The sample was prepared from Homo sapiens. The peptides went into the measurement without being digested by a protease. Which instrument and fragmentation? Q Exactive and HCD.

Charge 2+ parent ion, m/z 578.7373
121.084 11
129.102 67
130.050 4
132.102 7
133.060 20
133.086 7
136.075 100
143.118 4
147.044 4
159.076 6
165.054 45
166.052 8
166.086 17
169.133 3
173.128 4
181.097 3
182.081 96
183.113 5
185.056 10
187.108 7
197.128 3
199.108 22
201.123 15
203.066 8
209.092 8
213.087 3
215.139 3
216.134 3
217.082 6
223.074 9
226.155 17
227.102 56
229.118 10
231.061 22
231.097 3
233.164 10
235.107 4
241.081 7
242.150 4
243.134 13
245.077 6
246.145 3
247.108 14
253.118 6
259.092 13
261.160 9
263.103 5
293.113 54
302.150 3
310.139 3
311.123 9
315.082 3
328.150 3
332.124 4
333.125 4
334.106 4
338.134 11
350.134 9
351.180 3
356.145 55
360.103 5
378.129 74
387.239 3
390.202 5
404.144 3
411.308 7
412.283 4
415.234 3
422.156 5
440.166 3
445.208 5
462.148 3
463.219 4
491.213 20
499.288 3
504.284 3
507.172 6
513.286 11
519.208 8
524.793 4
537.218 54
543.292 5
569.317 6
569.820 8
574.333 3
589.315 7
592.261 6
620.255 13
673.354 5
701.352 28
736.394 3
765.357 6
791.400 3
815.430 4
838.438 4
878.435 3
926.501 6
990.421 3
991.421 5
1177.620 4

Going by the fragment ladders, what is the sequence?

The precursor sits at m/z 578.7373 with charge 2+, so the neutral mass is 1155.460 Da.

Stepping through the y ions from the C-terminus, beginning from water plus a proton (19.018):
y1 182.081: +163.063 = Y
y2 311.123: +129.042 = E
y3 440.166: +129.043 = E
y4 537.218: +97.052 = P
MH+ minus the last y ion: 619.25 = a stretch that the mass alone does not identify

b ladder, read from the N-terminal end, beginning with a proton (1.007):
b2 231.061: +230.054 = perhaps D + D
b3 378.129: +147.068 = F
b4 491.213: +113.084 = L/I
b5 620.255: +129.042 = E

The steps fix [gap 230.054]FLEPEEY, where a mass stands for residues that they leave open. Leu and Ile weigh the same, so both are written L.

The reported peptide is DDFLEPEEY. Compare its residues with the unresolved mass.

The gap of 230.054 is DD, calculated 230.054.
Total: 1155.461 Da calculated, 1155.460 Da from the precursor.

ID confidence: 99%
What each peak is:
136.08	immonium Y
182.08	y1
203.07	a2
231.06	b2
293.11	y2-H2O
311.12	y2
338.13	EPE-H2O internal
350.13	a3
356.15	EPE internal
378.13	b3
390.20	FLE internal
422.16	y3-H2O
440.17	y3
463.22	a4
491.21	b4
519.21	y4-H2O
537.22	y4
592.26	a5
620.26	b5